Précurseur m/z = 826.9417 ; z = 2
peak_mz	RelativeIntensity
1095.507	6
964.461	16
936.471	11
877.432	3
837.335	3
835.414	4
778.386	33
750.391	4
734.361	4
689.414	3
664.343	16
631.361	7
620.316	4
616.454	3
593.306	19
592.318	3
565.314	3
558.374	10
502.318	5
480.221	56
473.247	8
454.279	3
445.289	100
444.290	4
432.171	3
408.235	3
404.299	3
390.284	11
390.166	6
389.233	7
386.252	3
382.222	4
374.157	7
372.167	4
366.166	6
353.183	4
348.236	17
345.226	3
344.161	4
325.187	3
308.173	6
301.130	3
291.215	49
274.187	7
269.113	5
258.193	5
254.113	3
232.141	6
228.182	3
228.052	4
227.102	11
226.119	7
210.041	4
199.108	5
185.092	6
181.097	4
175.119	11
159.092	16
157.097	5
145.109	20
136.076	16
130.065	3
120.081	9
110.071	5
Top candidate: (+144.10)-YGDLANWMIPGK(+144.10)
Confidence: near certain
Competing matches: none close
Modified residues: an iTRAQ 4-plex tag on the N-terminus and an iTRAQ 4-plex tag on K12; Mass error: +3.2 ppm; Source protein: Succinyl-CoA:3-ketoacid coenzyme A transferase 1, mitochondrial (Oxct1, Q9D0K2); Organism: Mus musculus; Order taken from the database: G2-D3
Assignments: y3 445.289; b3 480.221; y1 291.215; b6 778.386; cleaved tag 145.109; b4 593.306; y2 348.236; b5 664.343; b7 964.461; imm(W) 159.092; imm(Y) 136.076; a7 936.471; y4 558.374; y1-NH3 274.187; b8 1095.507; b1 308.173; a6 750.391; internal ANW 372.167; internal NW 301.130; internal NWM 432.171; a4 565.314; y5 689.414

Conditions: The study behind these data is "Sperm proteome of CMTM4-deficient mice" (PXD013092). The sample comes from Mus musculus. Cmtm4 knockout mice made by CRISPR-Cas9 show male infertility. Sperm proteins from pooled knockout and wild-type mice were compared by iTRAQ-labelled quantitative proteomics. Recorded for this sample: material: sperm; itraq mix: Cmtm4 knockout and wild type. The protease here was trypsin. Instrument = Q Exactive.